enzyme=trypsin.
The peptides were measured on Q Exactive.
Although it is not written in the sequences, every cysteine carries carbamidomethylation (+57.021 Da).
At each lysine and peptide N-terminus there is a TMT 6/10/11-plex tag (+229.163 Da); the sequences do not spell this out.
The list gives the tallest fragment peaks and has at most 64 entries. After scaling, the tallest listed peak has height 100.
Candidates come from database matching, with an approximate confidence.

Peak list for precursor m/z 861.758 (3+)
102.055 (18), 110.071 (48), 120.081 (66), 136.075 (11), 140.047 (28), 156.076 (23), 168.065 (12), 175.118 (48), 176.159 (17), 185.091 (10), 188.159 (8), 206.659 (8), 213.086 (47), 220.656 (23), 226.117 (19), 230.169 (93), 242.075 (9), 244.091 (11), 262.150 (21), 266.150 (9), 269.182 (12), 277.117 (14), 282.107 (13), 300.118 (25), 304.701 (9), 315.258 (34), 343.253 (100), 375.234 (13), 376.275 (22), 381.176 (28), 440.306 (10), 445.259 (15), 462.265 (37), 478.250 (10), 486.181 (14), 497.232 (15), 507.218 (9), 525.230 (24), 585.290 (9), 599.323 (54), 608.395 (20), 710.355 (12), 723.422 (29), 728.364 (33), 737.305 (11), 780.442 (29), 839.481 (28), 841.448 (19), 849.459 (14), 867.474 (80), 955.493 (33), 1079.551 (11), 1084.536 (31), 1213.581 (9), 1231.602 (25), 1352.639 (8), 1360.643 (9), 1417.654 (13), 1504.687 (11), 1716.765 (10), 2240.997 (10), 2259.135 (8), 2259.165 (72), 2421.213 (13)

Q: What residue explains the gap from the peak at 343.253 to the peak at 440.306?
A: Here the gap is 97.053, a match for proline (P) with its residue mass of 97.053.

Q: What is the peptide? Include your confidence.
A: LPPADGSPDSGEFENLEHSISR, probability 99%

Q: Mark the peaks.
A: [(175.118, "y1"), (262.150, "y2"), (375.234, "y3"), (462.265, "y4"), (599.323, "y5"), (728.364, "y6"), (841.448, "y7"), (955.493, "y8"), (478.250, "y8^2+"), (1084.536, "y9"), (1231.602, "y10"), (1360.643, "y11"), (1417.654, "y12"), (1504.687, "y13"), (1716.765, "y15"), (2240.997, "y21"), (343.253, "b1"), (440.306, "b2"), (608.395, "b4"), (723.422, "b5"), (780.442, "b6"), (867.474, "b7"), (1079.551, "b9"), (1352.639, "b12"), (710.355, "y6-H2O"), (1213.581, "y10-H2O"), (849.459, "b7-H2O"), (315.258, "a1"), (839.481, "a7"), (185.091, "internal SP"), (213.086, "internal PD"), (244.091, "internal EN"), (266.150, "internal PPA"), (277.117, "internal EF"), (282.107, "internal SPD-H2O"), (300.118, "internal SPD"), (381.176, "internal PPAD"), (486.181, "internal PDSGE"), (525.230, "internal PPADGS"), (102.055, "immonium E"), (110.071, "immonium H"), (120.081, "immonium F"), (230.169, "tag ion")]

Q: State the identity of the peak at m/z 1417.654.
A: The peak at m/z 1417.654 is the ion y12, which here means the last 12 residues (GEFENLEHSISR), charge 1+.

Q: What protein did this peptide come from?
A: Cilia- and flagella-associated protein 43 (NEMVEDRAFT_v1g165021, A7S0R4), residues 188 to 209.

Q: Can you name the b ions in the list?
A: b1, b2, b4, b5, b6, b7, b9 and b12.